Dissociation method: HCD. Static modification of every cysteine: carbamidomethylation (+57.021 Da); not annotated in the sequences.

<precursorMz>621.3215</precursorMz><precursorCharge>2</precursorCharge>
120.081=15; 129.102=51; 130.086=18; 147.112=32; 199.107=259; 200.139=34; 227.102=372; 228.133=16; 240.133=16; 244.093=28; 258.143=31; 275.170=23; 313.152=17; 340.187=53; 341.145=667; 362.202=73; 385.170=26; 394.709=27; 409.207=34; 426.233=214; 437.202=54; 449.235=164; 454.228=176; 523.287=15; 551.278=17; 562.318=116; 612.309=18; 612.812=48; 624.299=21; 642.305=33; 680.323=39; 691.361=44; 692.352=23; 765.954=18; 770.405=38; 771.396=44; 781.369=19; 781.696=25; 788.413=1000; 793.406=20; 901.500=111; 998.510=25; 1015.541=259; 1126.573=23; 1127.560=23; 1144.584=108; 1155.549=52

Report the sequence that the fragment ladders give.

The neutral mass of the precursor (m/z 621.3215, 2+) is 1240.628 Da.

y fragments, read from the C-terminus, starting with one water and one proton (19.018):
y1 147.112: +128.094 = K
y2 275.170: +128.058 = Q
y3 362.202: +87.032 = S
y4 449.235: +87.033 = S
y5 562.318: +113.083 = L/I
y6 691.361: +129.043 = E
y7 788.413: +97.052 = P
y8 901.500: +113.087 = L/I
y9 1015.541: +114.041 = N
y10 1144.584: +129.043 = E
Last y ion to MH+: 97.05 = P

From the N-terminus, the b series, with one proton (1.007) as its origin:
b2 227.102: +226.095 = perhaps E + P (order unknown)
b3 341.145: +114.043 = N
b4 454.228: +113.083 = L/I
b5 551.278: +97.050 = P
b6 680.323: +129.045 = E
b7 793.406: +113.083 = L/I

Answer: the peptide is PENLPEISSQK, with calculated mass 1240.630 Da. The ladders do not distinguish L from I.

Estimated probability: 99%
Explained peaks: y1-H2O at 129.10 | y1-NH3 at 130.09 | y1 at 147.11 | a2 at 199.11 | NL-CO internal at 200.14 | b2 at 227.10 | NL internal at 228.13 | EN internal at 244.09 | y2-NH3 at 258.14 | y2 at 275.17 | a3 at 313.15 | LPE internal at 340.19 | b3 at 341.15 | y3 at 362.20 | y7++ at 394.71 | a4 at 426.23 | b4-NH3 at 437.20 | y4 at 449.24 | b4 at 454.23 | a5 at 523.29 | b5 at 551.28 | y5 at 562.32 | precursor-H2O++ at 612.31 | precursor-NH3++ at 612.81 | PEISSQ internal at 642.31 | b6 at 680.32 | y6 at 691.36 | y7-H2O at 770.41 | y7 at 788.41 | b7 at 793.41 | y8 at 901.50 | y9-NH3 at 998.51 | y9 at 1015.54 | y10-H2O at 1126.57 | y10-NH3 at 1127.56 | y10 at 1144.58